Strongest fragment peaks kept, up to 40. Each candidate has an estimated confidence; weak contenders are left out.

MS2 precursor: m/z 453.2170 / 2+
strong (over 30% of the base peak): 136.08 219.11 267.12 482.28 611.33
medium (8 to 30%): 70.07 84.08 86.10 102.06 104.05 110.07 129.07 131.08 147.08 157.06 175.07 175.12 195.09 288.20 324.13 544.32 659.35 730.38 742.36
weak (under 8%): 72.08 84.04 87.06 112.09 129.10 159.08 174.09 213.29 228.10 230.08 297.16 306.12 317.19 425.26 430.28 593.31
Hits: {"YMEGHLR": "high"}
Chemical formula: C39H60N12O11S
Intensity explained: 56%
Bond coverage: 6 of 6
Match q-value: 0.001
Source protein: diguanylate cyclase (SAMN04488557_0969, A0A1I7N133)
Position in protein: 305-311
Assigned peaks: y1 = 175.12; y2 = 288.20; y3 = 425.26; y4 = 482.28; y5 = 611.33; y6 = 742.36; y5-H2O = 593.31; y5-H2O(2+) = 297.16; a2 = 267.12; GH internal = 195.09; EGH-H2O internal = 306.12; EGH internal = 324.13; imm(E-H2O) = 84.04; imm(L/I) = 86.10; imm(E) = 102.06; imm(M) = 104.05; imm(H) = 110.07; imm(R-NH3) = 112.09; imm(Y) = 136.08

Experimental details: The sample is from Hyphomicrobium sp. MC8b. The proteins underwent trypsin digestion. Instrument = Q Exactive HF.